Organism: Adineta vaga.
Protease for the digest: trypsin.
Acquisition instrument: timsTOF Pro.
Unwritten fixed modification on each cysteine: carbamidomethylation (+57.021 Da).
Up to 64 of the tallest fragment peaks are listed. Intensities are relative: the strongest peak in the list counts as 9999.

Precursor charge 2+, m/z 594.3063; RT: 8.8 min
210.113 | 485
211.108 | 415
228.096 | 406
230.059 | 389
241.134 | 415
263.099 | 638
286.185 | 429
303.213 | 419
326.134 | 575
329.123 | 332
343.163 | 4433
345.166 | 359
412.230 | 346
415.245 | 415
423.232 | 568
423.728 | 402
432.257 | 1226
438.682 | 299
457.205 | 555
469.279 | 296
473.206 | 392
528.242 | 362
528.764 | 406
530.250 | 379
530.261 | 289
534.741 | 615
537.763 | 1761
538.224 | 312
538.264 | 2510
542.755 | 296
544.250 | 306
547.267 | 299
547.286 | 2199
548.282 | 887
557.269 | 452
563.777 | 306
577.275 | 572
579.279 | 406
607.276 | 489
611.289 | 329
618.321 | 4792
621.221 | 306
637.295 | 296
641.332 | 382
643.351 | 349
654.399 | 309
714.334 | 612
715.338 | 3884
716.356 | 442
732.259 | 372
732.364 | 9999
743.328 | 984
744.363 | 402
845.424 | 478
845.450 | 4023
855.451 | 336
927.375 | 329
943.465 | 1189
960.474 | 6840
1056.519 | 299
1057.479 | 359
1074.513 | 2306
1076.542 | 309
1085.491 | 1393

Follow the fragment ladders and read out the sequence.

The neutral mass is 1186.598 Da for the 2+ precursor at m/z 594.3063.

The y ladder begins at 19.018 (water plus a proton) and is read from the C-terminus:
y2 303.213: +284.195 = a gap, perhaps K + R
y3 432.257: +129.044 = E
y4 547.286: +115.029 = D
y5 618.321: +71.035 = A
y6 732.364: +114.043 = N
y7 845.450: +113.086 = L/I
y8 960.474: +115.024 = D
y9 1074.513: +114.039 = N
From the final y ion to the full peptide (MH+): 113.09 = L/I

Series: b; read from: N-terminus; start: a proton (1.007):
b ion 343.163: +342.156 = a gap, not read here
b ion 641.332: +298.169 = a gap, not read here

What the steps support is LNDLNADE[gap 284.195]; they leave the rest open. L stands for leucine or isoleucine, which have the same mass.

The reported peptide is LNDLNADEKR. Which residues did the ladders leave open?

- KR: calculated 284.196, observed 284.195
The peptide's calculated mass is 1186.594 Da.

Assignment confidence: 0.99
Assigned peaks:
* 211.108 = b2-NH3
* 286.185 = y2-NH3
* 303.213 = y2
* 326.134 = b3-NH3
* 343.163 = b3
* 423.232 = y7²⁺
* 432.257 = y3
* 457.205 = int(NDLN)
* 528.764 = y9-H2O²⁺
* 530.261 = y4-NH3
* 537.763 = y9²⁺
* 547.286 = y4
* 618.321 = y5
* 641.332 = b6
* 715.338 = y6-NH3
* 732.364 = y6
* 845.450 = y7
* 960.474 = y8
* 1056.519 = y9-H2O
* 1057.479 = y9-NH3
* 1074.513 = y9